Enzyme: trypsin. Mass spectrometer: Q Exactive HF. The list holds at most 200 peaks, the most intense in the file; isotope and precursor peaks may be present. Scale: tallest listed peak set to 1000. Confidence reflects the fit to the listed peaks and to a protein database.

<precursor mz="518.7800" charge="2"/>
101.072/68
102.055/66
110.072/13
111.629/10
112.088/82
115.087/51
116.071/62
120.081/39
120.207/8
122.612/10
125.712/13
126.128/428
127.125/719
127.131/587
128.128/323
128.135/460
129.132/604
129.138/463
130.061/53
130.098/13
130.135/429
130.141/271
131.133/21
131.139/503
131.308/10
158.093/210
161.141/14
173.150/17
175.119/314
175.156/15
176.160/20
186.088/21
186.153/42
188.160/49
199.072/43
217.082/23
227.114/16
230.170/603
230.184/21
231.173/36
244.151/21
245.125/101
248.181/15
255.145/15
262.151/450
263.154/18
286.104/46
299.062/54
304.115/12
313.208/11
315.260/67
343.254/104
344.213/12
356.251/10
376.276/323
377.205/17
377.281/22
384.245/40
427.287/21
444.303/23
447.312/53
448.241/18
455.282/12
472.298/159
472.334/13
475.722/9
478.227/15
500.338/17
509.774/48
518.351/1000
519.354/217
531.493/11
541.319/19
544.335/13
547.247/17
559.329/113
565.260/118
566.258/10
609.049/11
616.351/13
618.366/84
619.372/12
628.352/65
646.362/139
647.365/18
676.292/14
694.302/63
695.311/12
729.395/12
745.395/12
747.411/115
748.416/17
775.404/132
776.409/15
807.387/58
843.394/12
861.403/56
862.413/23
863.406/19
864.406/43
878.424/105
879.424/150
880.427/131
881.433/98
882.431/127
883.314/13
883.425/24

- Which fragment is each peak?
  [(175.119, "y(1) +R"), (262.151, "y(2) +S"), (478.227, "y(4) +SE"), (565.260, "y(5) +S"), (694.302, "y(6) +E"), (343.254, "b(1) +(tmt)-L"), (472.298, "b(2) +E"), (559.329, "b(3) +S"), (646.362, "b(4) +S"), (775.404, "b(5) +E"), (158.093, "y(1)-NH3"), (245.125, "y(2)-NH3"), (547.247, "y(5)-H2O"), (676.292, "y(6)-H2O"), (541.319, "b(3)-H2O"), (628.352, "b(4)-H2O"), (315.260, "a(1)"), (444.303, "a(2)"), (618.366, "a(4)"), (747.411, "a(5)"), (509.774, "parent-H2O^2"), (199.072, "internal ES-H2O"), (217.082, "internal ES"), (286.104, "internal ESS-H2O"), (304.115, "internal ESS"), (102.055, "imm. E"), (112.088, "imm. R-NH3"), (230.170, "intact tag"), (126.128, "reporter ion"), (127.125, "reporter ion"), (127.131, "reporter ion"), (128.128, "reporter ion"), (128.135, "reporter ion"), (129.132, "reporter ion"), (129.138, "reporter ion"), (130.135, "reporter ion"), (130.141, "reporter ion"), (131.133, "reporter ion"), (131.139, "reporter ion"), (231.173, "intact tag iso1"), (263.154, "y(2) iso1"), (566.258, "y(5) iso1"), (619.372, "a(4) iso1"), (647.365, "b(4) iso1"), (695.311, "y(6) iso1"), (748.416, "a(5) iso1"), (776.409, "b(5) iso1")]

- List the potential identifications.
  * (tmt)-LESSESR (almost certain)

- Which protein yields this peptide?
  Prelamin-A/C (Lmna, P48678), residues 421 to 427.